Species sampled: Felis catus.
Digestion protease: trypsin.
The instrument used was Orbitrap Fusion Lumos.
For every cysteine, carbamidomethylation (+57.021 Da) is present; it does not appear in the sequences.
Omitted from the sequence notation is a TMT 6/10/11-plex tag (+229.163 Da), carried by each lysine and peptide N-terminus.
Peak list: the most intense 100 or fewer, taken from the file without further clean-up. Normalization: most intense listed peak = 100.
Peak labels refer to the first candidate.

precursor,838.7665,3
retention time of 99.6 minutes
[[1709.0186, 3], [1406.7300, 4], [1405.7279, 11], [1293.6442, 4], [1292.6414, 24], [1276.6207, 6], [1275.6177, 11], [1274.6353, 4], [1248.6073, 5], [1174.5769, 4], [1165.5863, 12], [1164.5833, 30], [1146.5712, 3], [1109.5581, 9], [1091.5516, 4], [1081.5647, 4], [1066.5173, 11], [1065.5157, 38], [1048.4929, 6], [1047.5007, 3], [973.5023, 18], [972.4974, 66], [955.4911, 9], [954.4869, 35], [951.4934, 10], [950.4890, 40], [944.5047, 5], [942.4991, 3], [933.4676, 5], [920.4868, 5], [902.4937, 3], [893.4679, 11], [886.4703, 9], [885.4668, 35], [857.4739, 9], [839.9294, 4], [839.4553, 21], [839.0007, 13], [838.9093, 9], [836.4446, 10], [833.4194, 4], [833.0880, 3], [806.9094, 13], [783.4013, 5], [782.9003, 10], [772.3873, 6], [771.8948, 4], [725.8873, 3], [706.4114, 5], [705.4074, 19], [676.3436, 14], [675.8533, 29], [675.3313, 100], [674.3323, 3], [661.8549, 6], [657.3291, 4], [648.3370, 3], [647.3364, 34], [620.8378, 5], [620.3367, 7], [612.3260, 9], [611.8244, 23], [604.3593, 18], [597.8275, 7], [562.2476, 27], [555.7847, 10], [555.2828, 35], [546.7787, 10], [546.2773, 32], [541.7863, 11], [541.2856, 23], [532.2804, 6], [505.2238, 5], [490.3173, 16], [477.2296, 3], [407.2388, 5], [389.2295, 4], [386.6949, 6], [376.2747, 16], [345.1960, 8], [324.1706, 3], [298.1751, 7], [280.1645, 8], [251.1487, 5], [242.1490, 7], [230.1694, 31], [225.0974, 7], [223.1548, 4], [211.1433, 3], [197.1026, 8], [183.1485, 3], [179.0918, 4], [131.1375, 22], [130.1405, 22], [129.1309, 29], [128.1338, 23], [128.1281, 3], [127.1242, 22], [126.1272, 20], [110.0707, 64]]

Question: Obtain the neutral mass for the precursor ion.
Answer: M = (m/z − 1.00728) × 3 = 2513.278 Da.

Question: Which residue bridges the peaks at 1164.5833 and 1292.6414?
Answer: A gap of 128.0581 fits glutamine (Q), residue mass 128.0586.

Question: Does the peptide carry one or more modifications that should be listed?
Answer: Nope.

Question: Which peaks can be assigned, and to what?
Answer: y1 = 376.2747 | y2 = 490.3173 | y3 = 604.3593 | y4 = 705.4074 | y5 = 836.4446 | y6 = 893.4679 | y7 = 950.4890 | y8 = 1065.5157 | y9 = 1164.5833 | y10 = 1292.6414 | y11 = 1405.7279 | y12^2 = 771.8948 | y15^2 = 920.4868 | b1 = 345.1960 | b2 = 505.2238 | b3 = 562.2476 | b4 = 675.3313 | b5 = 772.3873 | b6 = 885.4668 | b7 = 972.4974 | b8 = 1109.5581 | b8^2 = 555.2828 | b9^2 = 611.8244 | b10^2 = 675.8533 | b12^2 = 782.9003 | y7-NH3 = 933.4676 | y8-H2O = 1047.5007 | y8-NH3 = 1048.4929 | y9-H2O = 1146.5712 | y10-H2O = 1274.6353 | y10-NH3 = 1275.6177 | b7-H2O = 954.4869 | b8-H2O = 1091.5516 | b8-H2O^2 = 546.2773 | a2 = 477.2296 | a4 = 647.3364 | a6 = 857.4739 | a7 = 944.5047 | a8 = 1081.5647 | prec-NH3^3 = 833.0880 | int(IP-CO) = 183.1485 | int(SH-CO) = 197.1026 | int(IP) = 211.1433 | int(HL-CO) = 223.1548 | int(SH) = 225.0974 | int(LQ) = 242.1490 | int(HL) = 251.1487 | int(PLS-H2O) = 280.1645 | int(PLS) = 298.1751 | imm H = 110.0707 | tag ion = 230.1694 | tag reporter = 126.1272 | tag reporter = 127.1242 | tag reporter = 128.1281 | tag reporter = 128.1338 | tag reporter = 129.1309 | tag reporter = 130.1405 | tag reporter = 131.1375 | b8-H2O^2 iso1 = 546.7787 | b8^2 iso1 = 555.7847 | b9^2 iso1 = 612.3260 | a4 iso1 = 648.3370 | y4 iso1 = 706.4114 | b12^2 iso1 = 783.4013 | prec-NH3^3 iso1 = 833.4194 | b6 iso1 = 886.4703 | y7 iso1 = 951.4934 | b7-H2O iso1 = 955.4911 | b7 iso1 = 973.5023 | y8 iso1 = 1066.5173 | y9 iso1 = 1165.5863 | y10-NH3 iso1 = 1276.6207 | y10 iso1 = 1293.6442 | y11 iso1 = 1406.7300

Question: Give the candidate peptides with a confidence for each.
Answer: DCGIPLSHLQVDGGMTNNK [99%]

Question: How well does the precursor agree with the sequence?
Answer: The calculated m/z comes out at 838.7664, for an error of +0.2 ppm.

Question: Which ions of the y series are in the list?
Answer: y1, y2, y3, y4, y5, y6, y7, y8, y9, y10, y11, y12 and y15.